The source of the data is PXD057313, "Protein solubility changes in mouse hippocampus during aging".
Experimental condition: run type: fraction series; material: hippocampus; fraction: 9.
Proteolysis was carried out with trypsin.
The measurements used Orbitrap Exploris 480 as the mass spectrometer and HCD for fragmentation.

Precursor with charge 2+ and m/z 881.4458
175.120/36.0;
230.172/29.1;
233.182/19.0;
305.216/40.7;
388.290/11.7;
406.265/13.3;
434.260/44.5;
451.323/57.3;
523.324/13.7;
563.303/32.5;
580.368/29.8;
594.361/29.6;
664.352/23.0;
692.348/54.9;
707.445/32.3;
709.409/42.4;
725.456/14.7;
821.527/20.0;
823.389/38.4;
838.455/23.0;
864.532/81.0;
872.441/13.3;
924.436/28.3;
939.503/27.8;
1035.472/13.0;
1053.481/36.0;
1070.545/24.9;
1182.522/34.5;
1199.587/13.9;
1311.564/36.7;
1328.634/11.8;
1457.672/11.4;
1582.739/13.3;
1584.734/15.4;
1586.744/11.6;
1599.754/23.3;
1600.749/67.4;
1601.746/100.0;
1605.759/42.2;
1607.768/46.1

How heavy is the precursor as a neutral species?
The neutral mass is 1760.877 Da, from (m/z − 1.00728) × 2.

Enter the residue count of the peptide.
A total of 9 residues.

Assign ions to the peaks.
m/z 451.32: y1
m/z 580.37: y2
m/z 709.41: y3
m/z 838.46: y4
m/z 939.50: y5
m/z 1070.55: y6
m/z 1199.59: y7
m/z 1328.63: y8
m/z 434.26: b1
m/z 563.30: b2
m/z 692.35: b3
m/z 823.39: b4
m/z 924.44: b5
m/z 1053.48: b6
m/z 1182.52: b7
m/z 1311.56: b8
m/z 1035.47: b6-H2O
m/z 406.27: a1
m/z 664.35: a3
m/z 872.44: precursor-H2O^2
m/z 305.22: intact tag

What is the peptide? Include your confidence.
#1 (tmtpro)-EEEMTEEEK(tmtpro), 0.99